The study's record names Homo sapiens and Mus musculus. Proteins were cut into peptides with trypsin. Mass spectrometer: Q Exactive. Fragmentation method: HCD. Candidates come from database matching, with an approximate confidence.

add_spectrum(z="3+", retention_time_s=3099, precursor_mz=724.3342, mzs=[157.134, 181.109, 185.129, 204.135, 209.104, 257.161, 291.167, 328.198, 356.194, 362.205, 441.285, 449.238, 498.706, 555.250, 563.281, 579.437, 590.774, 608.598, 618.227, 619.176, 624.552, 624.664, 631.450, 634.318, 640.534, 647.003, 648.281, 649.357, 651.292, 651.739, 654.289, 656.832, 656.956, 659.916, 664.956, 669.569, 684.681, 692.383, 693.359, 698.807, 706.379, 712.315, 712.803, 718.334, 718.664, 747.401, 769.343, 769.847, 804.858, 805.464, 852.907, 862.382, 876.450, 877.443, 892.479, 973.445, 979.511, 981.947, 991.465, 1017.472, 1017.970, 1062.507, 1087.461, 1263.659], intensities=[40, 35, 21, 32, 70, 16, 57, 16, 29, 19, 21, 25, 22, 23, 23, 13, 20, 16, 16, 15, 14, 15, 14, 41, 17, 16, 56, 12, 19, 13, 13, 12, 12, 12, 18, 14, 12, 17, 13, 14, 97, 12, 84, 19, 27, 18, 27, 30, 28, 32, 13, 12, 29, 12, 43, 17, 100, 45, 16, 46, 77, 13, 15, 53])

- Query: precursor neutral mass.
  2169.981 Da, calculated as (m/z − 1.00728) × 3.

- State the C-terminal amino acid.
  Lysine (K).

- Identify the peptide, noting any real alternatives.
  1) HAEQ(+0.98)ERDELADEIANSASGK (probable, 95%)

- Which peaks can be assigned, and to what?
  712.80 is b12²⁺; 1017.97 is y19²⁺ M+1; 209.10 is b2; 291.17 is y3; 648.28 is b11²⁺; 1017.47 is y19²⁺; 981.95 is y18²⁺; 634.32 is y7; 157.13 is LA-CO internal; 181.11 is a2; 204.14 is y2; 769.85 is b13²⁺ M+1; 876.45 is y9; 804.86 is b14²⁺; 718.66 is precursor-NH3³⁺; 769.34 is b13²⁺; 449.24 is y5; 555.25 is b9²⁺; 563.28 is y6; 498.71 is b8²⁺; 185.13 is LA internal; 590.77 is b10²⁺; 362.21 is y4; 718.33 is precursor-H2O³⁺; 747.40 is y8; 991.47 is y10; 1062.51 is y11; 852.91 is y16²⁺

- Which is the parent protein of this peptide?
  Myosin-10 (Myh10, Q61879, Mus musculus), residues 1705 to 1724.

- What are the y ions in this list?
  y2, y3, y4, y5, y6, y7, y8, y9, y10, y11, y16, y18 and y19.

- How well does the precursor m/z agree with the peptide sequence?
  With a calculated m/z of 724.3331, the error comes to +1.5 ppm.